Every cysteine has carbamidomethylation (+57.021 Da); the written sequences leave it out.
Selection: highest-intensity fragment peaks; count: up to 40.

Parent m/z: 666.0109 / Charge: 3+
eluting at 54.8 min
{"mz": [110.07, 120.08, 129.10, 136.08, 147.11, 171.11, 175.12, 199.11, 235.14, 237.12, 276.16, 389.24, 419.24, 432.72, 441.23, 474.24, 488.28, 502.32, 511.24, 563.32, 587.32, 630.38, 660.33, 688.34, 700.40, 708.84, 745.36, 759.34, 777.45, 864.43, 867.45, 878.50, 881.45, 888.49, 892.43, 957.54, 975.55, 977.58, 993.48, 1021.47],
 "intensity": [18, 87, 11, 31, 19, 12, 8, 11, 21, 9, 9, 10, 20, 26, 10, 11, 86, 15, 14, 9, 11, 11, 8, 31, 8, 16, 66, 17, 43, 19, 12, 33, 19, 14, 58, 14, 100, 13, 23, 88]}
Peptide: YVRPGN[Deamidated]GFEPTFQLLEK (fairly confident)
Monoisotopic mass: 1995.0102 Da
Precursor mass error: +0.3 ppm
Explained intensity: 84%
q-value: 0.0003
From protein: Glutathione peroxidase (gpx1b, A0A2U9BFT7)
Protein positions: 40-56
Organism: Scophthalmus maximus
Observed mass: 1995.011 Da
Assigned peaks:
y1: 147.11
y2: 276.16
y3: 389.24
y4: 502.32
y5: 630.38
y6: 777.45
y7: 878.50
y8: 975.55
y8²⁺: 488.28
y15²⁺: 867.45
b3: 419.24
b6: 688.34
b7: 745.36
b8: 892.43
b9: 1021.47
b9²⁺: 511.24
y1-H2O: 129.10
y8-H2O: 957.54
a2: 235.14
a8: 864.43
a9: 993.48
internal PT-CO: 171.11
internal PT: 199.11
internal PTFQ: 474.24
internal PTFQL: 587.32
internal PTFQLL: 700.40
F immonium: 120.08
Y immonium: 136.08

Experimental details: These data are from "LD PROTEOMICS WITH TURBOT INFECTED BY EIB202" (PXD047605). The biological material was derived from Scophthalmus maximus. The peptides result from digestion with trypsin. Mass spectrometer Q Exactive HF, fragmentation HCD.